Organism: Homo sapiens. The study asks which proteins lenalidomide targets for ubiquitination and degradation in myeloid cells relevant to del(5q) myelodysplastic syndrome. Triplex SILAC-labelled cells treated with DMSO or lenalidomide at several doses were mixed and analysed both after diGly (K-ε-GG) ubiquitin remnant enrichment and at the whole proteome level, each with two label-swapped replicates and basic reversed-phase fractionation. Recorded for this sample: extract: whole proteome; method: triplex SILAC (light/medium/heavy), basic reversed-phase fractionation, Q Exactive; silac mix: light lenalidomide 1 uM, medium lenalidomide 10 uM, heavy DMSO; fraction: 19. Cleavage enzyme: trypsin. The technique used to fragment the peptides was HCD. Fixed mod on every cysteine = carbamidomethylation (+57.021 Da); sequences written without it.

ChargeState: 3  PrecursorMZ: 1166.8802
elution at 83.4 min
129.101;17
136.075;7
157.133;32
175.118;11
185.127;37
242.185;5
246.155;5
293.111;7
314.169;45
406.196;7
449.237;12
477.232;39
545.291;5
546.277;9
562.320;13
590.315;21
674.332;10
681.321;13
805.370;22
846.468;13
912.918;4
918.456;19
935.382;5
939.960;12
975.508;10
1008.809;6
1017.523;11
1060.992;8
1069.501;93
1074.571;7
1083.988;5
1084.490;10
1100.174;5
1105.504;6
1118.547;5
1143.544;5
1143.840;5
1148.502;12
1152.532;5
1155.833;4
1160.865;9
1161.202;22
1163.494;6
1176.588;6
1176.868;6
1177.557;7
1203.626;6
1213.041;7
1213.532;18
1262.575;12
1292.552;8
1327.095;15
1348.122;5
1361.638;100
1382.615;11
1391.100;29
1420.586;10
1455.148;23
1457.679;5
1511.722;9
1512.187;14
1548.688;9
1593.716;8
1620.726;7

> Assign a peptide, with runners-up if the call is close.
ALEYLKQEVEERFNESGDPSCVIMQNWAR
Confidence: near certain
Other candidates: n/a

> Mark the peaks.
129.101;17 [unknown]
136.075;7 [imm(Y)]
157.133;32 [a2]
175.118;11 [y1]
185.127;37 [b2]
242.185;5 [int. LK]
246.155;5 [y2]
293.111;7 [int. EY]
314.169;45 [b3]
406.196;7 [int. LEY]
449.237;12 [a4]
477.232;39 [b4]
545.291;5 [unknown]
546.277;9 [y4]
562.320;13 [a5]
590.315;21 [b5]
674.332;10 [y5]
681.321;13 [y11(2+)]
805.370;22 [y6]
846.468;13 [b7]
912.918;4 [unknown]
918.456;19 [y7]
935.382;5 [unknown]
939.960;12 [b15(2+)]
975.508;10 [b8]
1008.809;6 [unknown]
1017.523;11 [y8]
1060.992;8 [b18-NH3(2+)]
1069.501;93 [b18(2+)]
1074.571;7 [b9]
1083.988;5 [y18(2+)]
1084.490;10 [y18(2+) isotope]
1100.174;5 [unknown]
1105.504;6 [y27(3+)]
1118.547;5 [unknown]
1143.544;5 [unknown]
1143.840;5 [unknown]
1148.502;12 [y19(2+)]
1152.532;5 [b20-H2O(2+)]
1155.833;4 [unknown]
1160.865;9 [precursor-H2O(3+)]
1161.202;22 [precursor-NH3(3+)]
1163.494;6 [unknown]
1176.588;6 [unknown]
1176.868;6 [unknown]
1177.557;7 [y9]
1203.626;6 [b10]
1213.041;7 [y20(2+)]
1213.532;18 [unknown]
1262.575;12 [y21(2+)]
1292.552;8 [unknown]
1327.095;15 [y22(2+)]
1348.122;5 [unknown]
1361.638;100 [y11]
1382.615;11 [unknown]
1391.100;29 [y23(2+)]
1420.586;10 [unknown]
1455.148;23 [y24(2+)]
1457.679;5 [unknown]
1511.722;9 [unknown]
1512.187;14 [unknown]
1548.688;9 [unknown]
1593.716;8 [unknown]
1620.726;7 [y14]